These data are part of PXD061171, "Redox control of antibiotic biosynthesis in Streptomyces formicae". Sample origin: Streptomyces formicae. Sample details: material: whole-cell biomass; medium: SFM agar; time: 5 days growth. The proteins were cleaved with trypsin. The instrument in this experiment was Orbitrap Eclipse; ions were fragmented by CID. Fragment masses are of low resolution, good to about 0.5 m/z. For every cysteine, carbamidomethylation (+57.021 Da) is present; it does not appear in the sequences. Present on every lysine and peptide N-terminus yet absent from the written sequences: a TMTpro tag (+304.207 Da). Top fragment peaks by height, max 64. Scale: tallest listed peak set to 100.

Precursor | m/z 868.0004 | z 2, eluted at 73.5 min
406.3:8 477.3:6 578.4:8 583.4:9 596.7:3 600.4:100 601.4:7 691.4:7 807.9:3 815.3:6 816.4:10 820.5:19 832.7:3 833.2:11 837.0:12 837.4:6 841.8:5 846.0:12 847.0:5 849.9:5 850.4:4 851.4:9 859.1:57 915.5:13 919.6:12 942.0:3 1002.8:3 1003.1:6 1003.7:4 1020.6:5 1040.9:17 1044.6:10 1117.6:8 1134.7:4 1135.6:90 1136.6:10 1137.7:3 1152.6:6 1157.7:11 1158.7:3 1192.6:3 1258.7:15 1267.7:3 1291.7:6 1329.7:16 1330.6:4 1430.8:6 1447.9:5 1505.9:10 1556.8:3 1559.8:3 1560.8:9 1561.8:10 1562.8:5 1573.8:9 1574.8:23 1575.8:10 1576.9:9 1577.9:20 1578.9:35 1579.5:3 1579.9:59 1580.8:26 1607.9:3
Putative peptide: TATLEVTDGVGVIR
Confidence: near certain
Runners-up: none in contention
Chemical formula: C69[13C]7H132N18[15N]2O25
Monoisotopic mass: 1733.9848 Da
Explained intensity: 57%
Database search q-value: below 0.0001
Taxon: Streptomyces formicae
Labelled peaks:
* 600.4 = y6
* 816.4 = y8
* 915.5 = y9
* 1044.6 = y10
* 1157.7 = y11
* 1258.7 = y12
* 1329.7 = y13
* 406.3 = b1
* 477.3 = b2
* 578.4 = b3
* 691.4 = b4
* 820.5 = b5
* 919.6 = b6
* 1020.6 = b7
* 1135.6 = b8
* 1192.6 = b9
* 1291.7 = b10
* 1447.9 = b12
* 1560.8 = b13
* 583.4 = y6-NH3
* 1117.6 = b8-H2O
* 1430.8 = b12-NH3
* 859.1 = precursor-H2O(2+)
* 601.4 = y6 13C
* 1136.6 = b8 13C
* 1158.7 = y11 13C
* 1330.6 = y13 13C
* 1561.8 = b13 13C